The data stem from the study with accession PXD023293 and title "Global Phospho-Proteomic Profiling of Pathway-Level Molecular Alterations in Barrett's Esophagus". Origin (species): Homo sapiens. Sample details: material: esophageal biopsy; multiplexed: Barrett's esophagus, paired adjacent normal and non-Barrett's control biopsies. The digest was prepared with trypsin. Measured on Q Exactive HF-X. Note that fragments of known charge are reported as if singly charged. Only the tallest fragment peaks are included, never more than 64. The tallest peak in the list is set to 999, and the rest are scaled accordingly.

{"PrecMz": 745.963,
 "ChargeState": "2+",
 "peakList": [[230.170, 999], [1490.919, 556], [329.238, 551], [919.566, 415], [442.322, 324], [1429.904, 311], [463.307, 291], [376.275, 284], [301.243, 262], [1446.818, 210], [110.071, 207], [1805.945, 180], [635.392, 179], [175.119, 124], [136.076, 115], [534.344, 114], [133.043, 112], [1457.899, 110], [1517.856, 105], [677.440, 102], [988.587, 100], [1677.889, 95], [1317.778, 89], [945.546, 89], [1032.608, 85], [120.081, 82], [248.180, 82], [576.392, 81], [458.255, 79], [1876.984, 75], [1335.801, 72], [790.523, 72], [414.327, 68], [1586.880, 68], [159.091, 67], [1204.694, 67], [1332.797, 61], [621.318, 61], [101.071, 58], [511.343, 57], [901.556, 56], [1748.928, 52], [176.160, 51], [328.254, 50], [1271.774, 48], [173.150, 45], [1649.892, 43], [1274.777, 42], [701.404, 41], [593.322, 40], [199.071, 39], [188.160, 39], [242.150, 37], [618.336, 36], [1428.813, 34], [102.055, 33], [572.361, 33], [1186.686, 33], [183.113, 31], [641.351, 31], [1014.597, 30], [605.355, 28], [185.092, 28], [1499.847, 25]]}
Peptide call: (+229.16)-VLSTSPTISK(+229.16)
How sure: 99%
Modifications: a TMT 6/10/11-plex tag on the N-terminus and a TMT 6/10/11-plex tag on K10
Theoretical neutral mass: 1489.9121 Da
Matched intensity: 46%
Bonds covered: 6 of 9
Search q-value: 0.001
Observed mass: 1489.911 Da
Order not fixed by the main ion series: S3-P6
What each peak is: {"cleaved tag": 230.17, "a(1)+": 301.24, "b(1)+": 329.24, "y(1)+": 376.28, "a(2)+": 414.33, "b(2)+": 442.32, "y(2)+": 463.31, "b(3)-H2O+": 511.34, "y(3)+": 576.39, "y(4)+": 677.44, "y(7)-NH3+": 945.55, "precursor+": 1490.92}